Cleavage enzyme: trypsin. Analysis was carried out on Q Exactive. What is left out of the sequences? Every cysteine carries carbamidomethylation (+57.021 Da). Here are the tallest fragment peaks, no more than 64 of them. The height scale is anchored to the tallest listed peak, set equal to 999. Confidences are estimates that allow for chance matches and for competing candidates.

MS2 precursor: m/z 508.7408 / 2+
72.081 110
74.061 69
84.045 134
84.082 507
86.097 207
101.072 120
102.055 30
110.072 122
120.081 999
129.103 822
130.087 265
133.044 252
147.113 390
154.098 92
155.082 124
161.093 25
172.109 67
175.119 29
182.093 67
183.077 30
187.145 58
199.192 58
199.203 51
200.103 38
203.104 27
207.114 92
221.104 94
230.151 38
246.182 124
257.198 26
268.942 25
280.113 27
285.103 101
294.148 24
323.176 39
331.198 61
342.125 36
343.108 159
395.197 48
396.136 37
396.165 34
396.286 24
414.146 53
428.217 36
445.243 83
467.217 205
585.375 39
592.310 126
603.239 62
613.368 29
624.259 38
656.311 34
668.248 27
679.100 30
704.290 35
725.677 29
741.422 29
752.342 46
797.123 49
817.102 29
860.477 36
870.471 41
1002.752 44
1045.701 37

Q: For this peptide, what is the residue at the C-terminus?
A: Lysine [K].

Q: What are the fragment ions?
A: 147.113: y1 | 246.182: y2 | 285.103: b2 | 414.146: b3 | 129.103: y1-H2O | 130.087: y1-NH3 | 221.104: b2-CH4SO | 396.136: b3-H2O | 72.081: immonium V | 84.045: immonium E-H2O | 84.082: immonium K-NH3 | 86.097: immonium L/I | 102.055: immonium E | 110.072: immonium H

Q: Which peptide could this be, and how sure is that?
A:
1. M[+15.9949]HELEDVK (95%)

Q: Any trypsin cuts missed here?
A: No missed cleavages.

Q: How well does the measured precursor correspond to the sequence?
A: A theoretical m/z of 508.7395 puts the error at +2.6 ppm.

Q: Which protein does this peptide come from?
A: Butyryl-CoA:acetate CoA-transferase (cat, A0A0B7GYD7, Treponema phagedenis), residues 47 to 54.